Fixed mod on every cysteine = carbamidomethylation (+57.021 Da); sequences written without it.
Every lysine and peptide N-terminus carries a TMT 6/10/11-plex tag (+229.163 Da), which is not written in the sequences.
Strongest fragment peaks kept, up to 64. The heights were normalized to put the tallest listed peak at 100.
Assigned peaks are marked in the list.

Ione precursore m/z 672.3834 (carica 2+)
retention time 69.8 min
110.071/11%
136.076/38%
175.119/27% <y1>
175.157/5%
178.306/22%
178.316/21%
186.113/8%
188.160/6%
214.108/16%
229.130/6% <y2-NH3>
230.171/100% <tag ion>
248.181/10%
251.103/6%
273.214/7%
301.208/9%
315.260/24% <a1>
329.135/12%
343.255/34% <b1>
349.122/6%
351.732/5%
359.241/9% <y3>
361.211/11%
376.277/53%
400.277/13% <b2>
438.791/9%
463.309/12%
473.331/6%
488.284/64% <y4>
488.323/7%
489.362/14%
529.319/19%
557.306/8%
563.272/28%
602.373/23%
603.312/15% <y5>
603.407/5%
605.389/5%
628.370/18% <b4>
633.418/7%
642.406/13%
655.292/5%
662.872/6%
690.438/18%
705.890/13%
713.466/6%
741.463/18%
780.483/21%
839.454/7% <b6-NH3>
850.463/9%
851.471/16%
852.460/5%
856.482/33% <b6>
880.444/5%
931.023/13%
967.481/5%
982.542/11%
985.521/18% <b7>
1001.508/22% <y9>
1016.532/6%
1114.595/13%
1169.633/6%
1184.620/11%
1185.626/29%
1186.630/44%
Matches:
- IGPMLN[+0.9840]ELAR - 0.99
Calculated mass: 1342.7482 Da
Precursor mass error: +3.0 ppm
Matched intensity: 37%
Bond coverage: 7 of 9
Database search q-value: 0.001

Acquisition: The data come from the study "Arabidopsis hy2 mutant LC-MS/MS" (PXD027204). Taxonomy: Arabidopsis thaliana. Sample conditions: strain: Col-4; material: seedlings; genotype: wild type; medium: half-strength Murashige and Skoog, 1% sucrose, agar; fraction: 5. Enzymatic digestion was performed using trypsin. MS/MS on Orbitrap Fusion Lumos, fragmentation by HCD.